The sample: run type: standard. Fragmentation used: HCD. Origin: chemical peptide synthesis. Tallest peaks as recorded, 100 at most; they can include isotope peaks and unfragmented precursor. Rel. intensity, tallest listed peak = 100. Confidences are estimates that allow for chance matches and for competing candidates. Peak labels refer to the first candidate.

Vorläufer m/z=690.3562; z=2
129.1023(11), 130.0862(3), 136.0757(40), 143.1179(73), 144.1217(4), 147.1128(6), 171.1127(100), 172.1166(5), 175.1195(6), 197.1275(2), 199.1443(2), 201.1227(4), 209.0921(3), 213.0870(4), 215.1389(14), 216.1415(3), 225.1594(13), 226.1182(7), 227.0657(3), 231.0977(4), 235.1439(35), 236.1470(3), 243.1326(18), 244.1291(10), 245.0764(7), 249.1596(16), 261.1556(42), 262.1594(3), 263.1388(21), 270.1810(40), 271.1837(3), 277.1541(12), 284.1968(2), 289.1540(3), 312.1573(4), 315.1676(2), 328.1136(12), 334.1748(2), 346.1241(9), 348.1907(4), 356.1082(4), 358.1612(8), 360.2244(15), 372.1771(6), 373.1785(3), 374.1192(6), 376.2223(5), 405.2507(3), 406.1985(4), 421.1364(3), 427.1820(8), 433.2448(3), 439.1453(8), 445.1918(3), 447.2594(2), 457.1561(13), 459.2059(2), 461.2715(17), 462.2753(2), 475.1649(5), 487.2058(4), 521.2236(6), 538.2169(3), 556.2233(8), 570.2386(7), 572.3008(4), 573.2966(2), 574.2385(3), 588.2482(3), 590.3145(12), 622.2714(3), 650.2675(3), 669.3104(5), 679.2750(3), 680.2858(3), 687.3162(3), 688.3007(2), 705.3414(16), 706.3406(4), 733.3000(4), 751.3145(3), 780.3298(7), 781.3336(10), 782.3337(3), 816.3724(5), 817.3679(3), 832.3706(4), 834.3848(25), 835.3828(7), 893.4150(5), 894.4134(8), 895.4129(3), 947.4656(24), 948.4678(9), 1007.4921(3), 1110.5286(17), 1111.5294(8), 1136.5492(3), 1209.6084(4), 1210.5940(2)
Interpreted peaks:
147.1128  y1 +K
261.1556  y2 +N
360.2244  y3 +V
461.2715  y4 +T
590.3145  y5 +E
705.3414  y6 +D
834.3848  y7 +E
947.4656  y8 +L
1110.5286  y9 +Y
1209.6084  y10 +V
171.1127  b2 +AV
270.1810  b3 +V
433.2448  b4 +Y
129.1023  y1-H2O
130.0862  y1-NH3
244.1291  y2-NH3
572.3008  y5-H2O
816.3724  y7-H2O
143.1179  a2
405.2507  a4
199.1443  internal VV
201.1227  internal TV
213.0870  internal ET-H2O
215.1389  internal LE-CO
227.0657  internal ED-H2O
231.0977  internal ET
235.1439  internal VY-CO
243.1326  internal LE
245.0764  internal ED
249.1596  internal YL-CO
263.1388  internal VY
277.1541  internal YL
315.1676  internal TVN
328.1136  internal DET-H2O
346.1241  internal DET
356.1082  internal EDE-H2O
358.1612  internal LED
374.1192  internal EDE
376.2223  internal VYL
406.1985  internal YLE
445.1918  internal DETV
475.1649  internal EDET
487.2058  internal LEDE
521.2236  internal YLED
136.0757  imm. Y
144.1217  a2 13C
172.1166  b2 13C
216.1415  internal LE-CO 13C
236.1470  internal VY-CO 13C
262.1594  y2 13C
271.1837  b3 13C
462.2753  y4 13C
706.3406  y6 13C
835.3828  y7 13C
948.4678  y8 13C
1111.5294  y9 13C
Sequence: AVVYLEDETVNK [99%]
PTMs: none
Calculated monoisotopic mass: 1378.6980 Da
Precursor error: -0.1 ppm
Intensity explained: 79%
Neutral mass: 1378.698 Da
Order not fixed by the main ion series: A1-V2